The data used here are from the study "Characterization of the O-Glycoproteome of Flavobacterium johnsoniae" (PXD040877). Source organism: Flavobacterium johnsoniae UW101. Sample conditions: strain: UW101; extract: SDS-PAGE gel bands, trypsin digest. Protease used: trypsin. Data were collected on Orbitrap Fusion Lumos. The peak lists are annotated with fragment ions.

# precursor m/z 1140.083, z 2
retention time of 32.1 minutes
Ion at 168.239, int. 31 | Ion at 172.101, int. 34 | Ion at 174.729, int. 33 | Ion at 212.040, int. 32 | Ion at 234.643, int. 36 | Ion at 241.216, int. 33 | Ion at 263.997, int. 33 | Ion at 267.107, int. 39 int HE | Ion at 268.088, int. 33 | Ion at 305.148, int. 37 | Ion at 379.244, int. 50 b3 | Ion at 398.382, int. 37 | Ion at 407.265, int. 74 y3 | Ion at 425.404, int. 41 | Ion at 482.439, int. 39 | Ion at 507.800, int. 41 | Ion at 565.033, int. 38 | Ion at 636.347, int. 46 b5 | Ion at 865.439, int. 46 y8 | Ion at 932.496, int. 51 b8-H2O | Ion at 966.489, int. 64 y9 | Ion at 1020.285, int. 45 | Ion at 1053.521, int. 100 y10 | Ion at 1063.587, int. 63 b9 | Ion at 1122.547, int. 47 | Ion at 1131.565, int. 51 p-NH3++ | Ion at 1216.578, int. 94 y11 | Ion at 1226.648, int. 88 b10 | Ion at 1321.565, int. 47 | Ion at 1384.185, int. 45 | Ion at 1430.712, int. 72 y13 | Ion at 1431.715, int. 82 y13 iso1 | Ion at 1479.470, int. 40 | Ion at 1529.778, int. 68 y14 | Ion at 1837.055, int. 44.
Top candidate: KLHEQNVTLYSTGGTQDFIK
P(correct): 0.90
Alternatives: none close
Modified residues: none | Theoretical neutral mass: 2278.1594 Da | Intensity explained: 56% | Bond coverage: 9 of 19 | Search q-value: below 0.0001 | Protein's organism: Flavobacterium johnsoniae | Order taken from the database: K1-H3, E4-Q5, T8-L9, G13-D17, F18-K20